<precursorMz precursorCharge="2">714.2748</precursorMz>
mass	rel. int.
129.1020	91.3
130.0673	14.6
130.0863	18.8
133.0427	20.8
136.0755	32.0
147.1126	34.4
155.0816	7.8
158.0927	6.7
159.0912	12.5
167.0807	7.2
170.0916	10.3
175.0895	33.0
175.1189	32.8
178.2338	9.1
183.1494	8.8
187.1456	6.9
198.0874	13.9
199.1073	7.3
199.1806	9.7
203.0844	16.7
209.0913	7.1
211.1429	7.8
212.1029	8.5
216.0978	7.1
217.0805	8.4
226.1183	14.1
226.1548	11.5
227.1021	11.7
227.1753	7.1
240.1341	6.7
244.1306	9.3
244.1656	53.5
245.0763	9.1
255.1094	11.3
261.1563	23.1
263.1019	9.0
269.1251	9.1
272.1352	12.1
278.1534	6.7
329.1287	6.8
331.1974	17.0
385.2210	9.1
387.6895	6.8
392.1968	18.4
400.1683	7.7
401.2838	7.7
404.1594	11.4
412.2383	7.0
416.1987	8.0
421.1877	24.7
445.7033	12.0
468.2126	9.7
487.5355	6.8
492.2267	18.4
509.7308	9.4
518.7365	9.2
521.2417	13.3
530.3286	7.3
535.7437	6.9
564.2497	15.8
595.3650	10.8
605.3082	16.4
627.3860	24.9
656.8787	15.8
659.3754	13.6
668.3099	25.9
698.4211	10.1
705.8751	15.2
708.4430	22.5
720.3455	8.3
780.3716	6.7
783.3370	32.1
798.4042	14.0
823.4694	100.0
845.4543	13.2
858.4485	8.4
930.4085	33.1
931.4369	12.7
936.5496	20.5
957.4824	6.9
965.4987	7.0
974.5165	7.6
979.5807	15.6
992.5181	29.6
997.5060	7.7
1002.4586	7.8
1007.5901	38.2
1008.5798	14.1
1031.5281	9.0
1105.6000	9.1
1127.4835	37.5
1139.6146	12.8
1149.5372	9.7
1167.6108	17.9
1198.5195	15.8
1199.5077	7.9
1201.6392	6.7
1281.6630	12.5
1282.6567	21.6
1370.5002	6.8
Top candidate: MAGS[+79.9663]AFDFENMK
Chance of being right: 99%
Modifications: phosphorylation on S4; Molecular formula: C58H87N14O22PS2; Bond coverage: 8 of 11; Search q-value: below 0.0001; Protein: Rab GDP dissociation inhibitor alpha (Gdi1, P50396); Organism: Mus musculus; Measured neutral mass: 1426.535 Da; Order not fixed by the main ion series: M1-A2, G3-A5
Marked peaks: 129.1020: y1-H2O+ | 130.0863: y1-NH3+ | 147.1126: y1+ | 175.0895: a2+ | 203.0844: b2+ | 278.1534: y2+ | 329.1287: b4-H3PO4+ | 392.1968: y3+ | 400.1683: b5-H3PO4+ | 492.2267: y8-H2O++ | 521.2417: y4+ | 535.7437: y9-H3PO4++ | 564.2497: y10-H3PO4++ | 668.3099: y5+ | 783.3370: y6+ | 930.4085: y7+ | 1127.4835: y10-H3PO4+ | 1198.5195: y11-H3PO4+
Likely also present: DRLPLLDIAC[+57.0215]NK [z=2] - 261.1563: y2+ | 272.1352: b2+ | 385.2210: b3+ | 421.1877: y3+ | 605.3082: y5+ | 708.4430: b6+ | 823.4694: b7+ | 936.5496: b8+ | 1007.5901: b9+ | 1281.6630: b11+

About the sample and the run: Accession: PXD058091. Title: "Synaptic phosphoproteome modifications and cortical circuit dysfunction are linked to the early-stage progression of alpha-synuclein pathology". The sample under study is from Mus musculus. Conditions of this sample: strain: C57; material: sensorimotor cortex homogenate; treatment: monomeric alpha-synuclein (control); time: 3 months post-injection; extract: phosphopeptide enrichment (PolyMAC). Digestion was done with trypsin. Fragmentation was carried out by HCD, with Orbitrap Fusion Lumos as the instrument.